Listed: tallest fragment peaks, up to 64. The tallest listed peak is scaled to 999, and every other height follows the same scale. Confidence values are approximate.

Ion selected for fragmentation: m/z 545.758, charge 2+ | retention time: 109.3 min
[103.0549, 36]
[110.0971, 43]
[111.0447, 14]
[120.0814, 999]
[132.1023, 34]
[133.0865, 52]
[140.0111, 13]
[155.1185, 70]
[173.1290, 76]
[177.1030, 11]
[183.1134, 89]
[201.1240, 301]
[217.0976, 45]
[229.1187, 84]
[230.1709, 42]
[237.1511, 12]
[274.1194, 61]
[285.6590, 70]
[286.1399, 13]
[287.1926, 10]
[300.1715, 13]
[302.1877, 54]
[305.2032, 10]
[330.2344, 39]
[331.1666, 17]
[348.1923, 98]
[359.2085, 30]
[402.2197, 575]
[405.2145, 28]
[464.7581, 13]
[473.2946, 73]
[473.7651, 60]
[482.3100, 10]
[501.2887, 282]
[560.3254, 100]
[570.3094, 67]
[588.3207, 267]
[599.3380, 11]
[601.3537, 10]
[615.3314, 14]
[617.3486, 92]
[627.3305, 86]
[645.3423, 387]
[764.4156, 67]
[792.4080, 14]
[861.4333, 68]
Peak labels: 120.0814 immonium F, 132.1023 y1, 201.1240 y2-H3PO4, 230.1709 cleaved tag, 287.1926 b1, 348.1923 y3-H3PO4, 402.2197 b2, 405.2145 y4-H3PO4, 473.2946 a3, 501.2887 b3, 560.3254 a4, 570.3094 b4-H2O, 588.3207 b4, 617.3486 a5, 627.3305 b5-H2O, 645.3423 b5, 764.4156 a6, 792.4080 b6, 861.4333 b7-H3PO4
Proposed peptides:
1. [TMT6plex]-GDVSGFS[Phospho]L (confidence 0.99)
Modifications: a TMT 6/10/11-plex tag on the N-terminus and phosphorylation on S7 | Molecular formula: C42[13C]4H73N9[15N]O18P | Theoretical neutral mass: 1089.4946 Da | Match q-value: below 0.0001 | Species: Mus musculus

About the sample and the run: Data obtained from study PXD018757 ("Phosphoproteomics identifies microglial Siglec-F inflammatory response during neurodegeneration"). Taxonomy: Mus musculus. Urea lysis, trypsin digestion, TMT 6/10-plex labelling, pTyr IP plus IMAC, pSer/pThr motif IP, high-pH fractionation, Fe-NTA; nanoLC-MS/MS on Q Exactive Plus/HF-X Orbitrap, HCD. Experimental condition: method: TMT labelled, phosphopeptide enrichment, LC-MS/MS. Proteins were digested with trypsin. Fragment ions were generated by HCD.